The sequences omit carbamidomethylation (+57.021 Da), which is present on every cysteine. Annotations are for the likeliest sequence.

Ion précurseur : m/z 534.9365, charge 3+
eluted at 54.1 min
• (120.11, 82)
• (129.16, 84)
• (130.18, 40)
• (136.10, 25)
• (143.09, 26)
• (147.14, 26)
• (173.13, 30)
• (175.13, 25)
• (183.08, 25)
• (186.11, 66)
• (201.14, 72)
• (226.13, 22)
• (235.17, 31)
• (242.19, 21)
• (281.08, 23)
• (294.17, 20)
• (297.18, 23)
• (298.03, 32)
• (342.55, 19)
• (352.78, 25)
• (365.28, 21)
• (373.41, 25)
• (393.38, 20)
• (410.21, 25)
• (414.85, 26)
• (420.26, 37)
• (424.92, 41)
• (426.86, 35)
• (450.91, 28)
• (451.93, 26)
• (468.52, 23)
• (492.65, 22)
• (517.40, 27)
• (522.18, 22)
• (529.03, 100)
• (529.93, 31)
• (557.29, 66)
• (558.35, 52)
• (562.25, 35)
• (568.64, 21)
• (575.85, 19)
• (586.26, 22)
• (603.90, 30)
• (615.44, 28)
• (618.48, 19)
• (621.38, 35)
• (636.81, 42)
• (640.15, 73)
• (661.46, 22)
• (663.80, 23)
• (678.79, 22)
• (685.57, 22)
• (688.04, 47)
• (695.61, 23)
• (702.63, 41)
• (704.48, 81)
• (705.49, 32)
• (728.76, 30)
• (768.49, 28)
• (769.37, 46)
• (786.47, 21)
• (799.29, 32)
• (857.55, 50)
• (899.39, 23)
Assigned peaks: F immonium 120.11, y1-H2O 129.16, y1 147.14, a2 173.13, b2-H2O 183.08, b2 201.14, b4^2+ 235.17, y2-H2O 242.19, y5^2+ 352.78, y3 420.26, y10^3+ 424.92, y11^3+ 468.52, b5-H2O 522.18, parent-H2O^3+ 529.03, y4 557.29, y10^2+ 636.81, y5 704.48, y5 13C 705.49, b7 786.47, b8 899.39
Best candidate: EAMHAVFLFHCIK - very high
Formula: C74H111N19O17S2 | Theoretical neutral mass: 1601.7847 Da | Precursor error: +1.9 ppm | Backbone bonds with an ion: 8 of 12 | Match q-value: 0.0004 | Precursor neutral mass: 1601.788 Da | Residues the ladder does not order: E1-A2, A5-F7, C11-I12

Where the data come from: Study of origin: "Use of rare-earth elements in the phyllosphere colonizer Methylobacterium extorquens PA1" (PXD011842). The sample was prepared from Methylorubrum extorquens PA1. The sample: strain: PA1; material: bacterial cells. Digestion of the proteins employed trypsin. Mass spectrometer: Orbitrap Fusion. Fragmentation method: HCD. The fragment scans are low resolution (about ±0.5 m/z).